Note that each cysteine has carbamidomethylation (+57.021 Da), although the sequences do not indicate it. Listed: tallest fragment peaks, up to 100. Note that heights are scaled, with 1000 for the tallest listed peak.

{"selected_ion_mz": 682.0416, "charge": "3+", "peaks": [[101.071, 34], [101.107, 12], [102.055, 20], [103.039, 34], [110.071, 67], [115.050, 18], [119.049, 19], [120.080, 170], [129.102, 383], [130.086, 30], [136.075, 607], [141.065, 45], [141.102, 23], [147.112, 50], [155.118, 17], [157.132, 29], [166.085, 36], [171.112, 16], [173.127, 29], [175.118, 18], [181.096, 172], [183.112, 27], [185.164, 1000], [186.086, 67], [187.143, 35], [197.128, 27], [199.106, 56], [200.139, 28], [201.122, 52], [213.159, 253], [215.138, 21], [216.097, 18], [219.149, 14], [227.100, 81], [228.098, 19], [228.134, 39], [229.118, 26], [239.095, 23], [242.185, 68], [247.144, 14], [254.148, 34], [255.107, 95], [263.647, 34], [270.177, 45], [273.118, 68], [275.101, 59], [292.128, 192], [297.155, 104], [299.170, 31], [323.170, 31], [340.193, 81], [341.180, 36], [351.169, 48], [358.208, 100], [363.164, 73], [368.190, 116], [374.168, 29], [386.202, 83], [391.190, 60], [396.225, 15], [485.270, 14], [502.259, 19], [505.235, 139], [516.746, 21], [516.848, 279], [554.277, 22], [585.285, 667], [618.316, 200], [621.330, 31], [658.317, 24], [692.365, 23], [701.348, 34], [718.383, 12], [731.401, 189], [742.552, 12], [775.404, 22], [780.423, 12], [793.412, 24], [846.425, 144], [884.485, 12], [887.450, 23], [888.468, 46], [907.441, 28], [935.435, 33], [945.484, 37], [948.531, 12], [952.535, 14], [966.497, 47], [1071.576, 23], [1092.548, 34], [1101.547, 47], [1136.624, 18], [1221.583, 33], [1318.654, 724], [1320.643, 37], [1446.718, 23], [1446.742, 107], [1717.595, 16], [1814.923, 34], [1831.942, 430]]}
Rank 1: LVGGASLKPEFVDIINSRE
Confidence in the match: 0.99
Lower-ranked matches: none
Theoretical neutral mass: 2043.1001 Da | Share of listed intensity explained: 50% | Bond coverage: 13 of 18 | Neutral mass: 2043.103 Da
Peak annotations:
| m/z | ion |
|---|---|
| 185.16 | a2 |
| 1318.65 | y11 |
| 1831.94 | y17 |
| 213.16 | b2 |
| 618.32 | y5 |
| 731.40 | y6 |
| 120.08 | immonium F |
| 846.43 | y7 |
| 505.24 | y4 |
| 1446.74 | y12 |
| 227.10 | internal PE |
| 242.19 | a3 |
| 273.12 | internal GGAS |
| 186.09 | internal GGA |
| 391.19 | y3 |
| 199.11 | internal PE-CO |
| 201.12 | internal SL |
| 270.18 | b3 |
| 228.13 | internal IN |
| 945.48 | y8 |
| 1814.92 | y17-NH3 |
| 1092.55 | y9 |
| 701.35 | internal PEFVDI |
| 1221.58 | y10 |
| 173.13 | internal SL-CO |
| 374.17 | y3-NH3 |
| 200.14 | internal IN-CO |
| 183.11 | internal SL-H2O |
| 229.12 | internal DI |
| 102.06 | immonium E |
| 502.26 | internal KPEF |
| 115.05 | internal GG |
| 216.10 | internal GAS |
| 485.27 | b6 |
| 219.15 | internal FV-CO |
| 952.54 | b10 |
| 247.14 | internal FV |
| 101.11 | immonium K |
| 780.42 | y13 2+ |

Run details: This sample is of Saccharomycopsis capsularis origin. The sample: strain: NRRL Y-17639; genotype: tRNA-Leu(CAG) deletion; material: cells; treatment: sporulation condition; medium: YM agar; time: 24 days at 25 °C. Proteins were cut into peptides with trypsin. The peptides were measured on Q Exactive. Fragment peaks have been charge-reduced to 1+ wherever their charge could be determined.